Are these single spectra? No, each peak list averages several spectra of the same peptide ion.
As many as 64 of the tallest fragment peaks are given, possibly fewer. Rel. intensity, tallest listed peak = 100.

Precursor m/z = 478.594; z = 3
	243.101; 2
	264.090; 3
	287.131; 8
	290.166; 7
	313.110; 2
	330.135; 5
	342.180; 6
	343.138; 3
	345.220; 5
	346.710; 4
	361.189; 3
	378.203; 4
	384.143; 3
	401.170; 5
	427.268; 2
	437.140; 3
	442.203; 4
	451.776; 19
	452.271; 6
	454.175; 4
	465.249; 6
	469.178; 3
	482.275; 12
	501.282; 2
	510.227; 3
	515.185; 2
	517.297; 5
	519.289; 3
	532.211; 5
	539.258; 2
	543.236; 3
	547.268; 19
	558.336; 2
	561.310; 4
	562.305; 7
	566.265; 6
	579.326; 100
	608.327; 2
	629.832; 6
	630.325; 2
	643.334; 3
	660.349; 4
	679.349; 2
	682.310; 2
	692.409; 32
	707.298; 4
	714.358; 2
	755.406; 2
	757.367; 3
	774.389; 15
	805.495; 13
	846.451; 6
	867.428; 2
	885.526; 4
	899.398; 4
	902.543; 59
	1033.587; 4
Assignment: ASQNMPLLPHGLR
Estimated confidence: 0.99
Molecular formula: C62H104N20O17S
Theoretical neutral mass: 1432.7609 Da
Matched intensity: 74%
Backbone bonds with an ion: 9 of 12
Ion assignments: int QN 243.101 | b3 287.131 | y5++ 290.166 | int SQN 330.135 | int MPL 342.180 | int NMP 343.138 | y3 345.220 | y6++ 346.710 | b4-NH3 384.143 | b4 401.170 | y8++ 451.776 | y8++ M+1 452.271 | y4-NH3 465.249 | y4 482.275 | b5-NH3 515.185 | y9++ 517.297 | b5 532.211 | int PLLPH 558.336 | y5-NH3 562.305 | y5 579.326 | y11-NH3++ 629.832 | b12++ 630.325 | y6 692.409 | y7 805.495 | y8-NH3 885.526 | y8 902.543 | y9 1033.587

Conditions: The origin of the sample is Zea mays. How were the ions fragmented? By CID.